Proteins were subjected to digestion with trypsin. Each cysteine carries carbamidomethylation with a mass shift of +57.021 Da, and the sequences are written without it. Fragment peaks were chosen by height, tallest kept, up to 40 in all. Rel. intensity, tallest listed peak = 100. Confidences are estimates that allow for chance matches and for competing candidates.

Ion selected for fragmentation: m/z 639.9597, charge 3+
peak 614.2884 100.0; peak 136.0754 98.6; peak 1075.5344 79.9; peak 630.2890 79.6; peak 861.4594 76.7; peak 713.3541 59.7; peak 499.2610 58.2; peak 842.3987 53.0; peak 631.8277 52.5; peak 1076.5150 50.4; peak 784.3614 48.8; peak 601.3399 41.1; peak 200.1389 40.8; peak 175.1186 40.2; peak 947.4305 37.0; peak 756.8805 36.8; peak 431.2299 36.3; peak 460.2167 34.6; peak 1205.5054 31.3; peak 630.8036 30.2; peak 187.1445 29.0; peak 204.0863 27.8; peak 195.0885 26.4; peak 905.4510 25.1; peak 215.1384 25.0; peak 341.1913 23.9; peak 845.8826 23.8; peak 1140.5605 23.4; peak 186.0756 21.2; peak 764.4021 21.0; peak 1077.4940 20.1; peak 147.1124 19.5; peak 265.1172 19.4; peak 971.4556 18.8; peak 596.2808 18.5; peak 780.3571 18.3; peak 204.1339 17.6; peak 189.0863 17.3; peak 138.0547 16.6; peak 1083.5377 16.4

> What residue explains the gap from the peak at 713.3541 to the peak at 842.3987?
Peak-to-peak difference 129.0446; matches glutamate (E), residue mass 129.0426.

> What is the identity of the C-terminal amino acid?
Lysine (K)

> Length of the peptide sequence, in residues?
It has 17 residues.

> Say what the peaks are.
147.1124: y1; 204.1339: y2; 341.1913: y3; 499.2610: y5; 614.2884: y6; 713.3541: y7; 842.3987: y8; 215.1384: b2; 630.2890: b5; 784.3614: b7; 947.4305: b8; 1205.5054: b10; 596.2808: y6-18; 187.1445: a2; 195.0885: internal-HG; 136.0754: Imm-Y

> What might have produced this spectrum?
LTDHYPGYEEVDGTHGK [0.99]

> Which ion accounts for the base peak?
For m/z 614.2884, the assignment is y6: the last 6 residues (DGTHGK), charge 1+.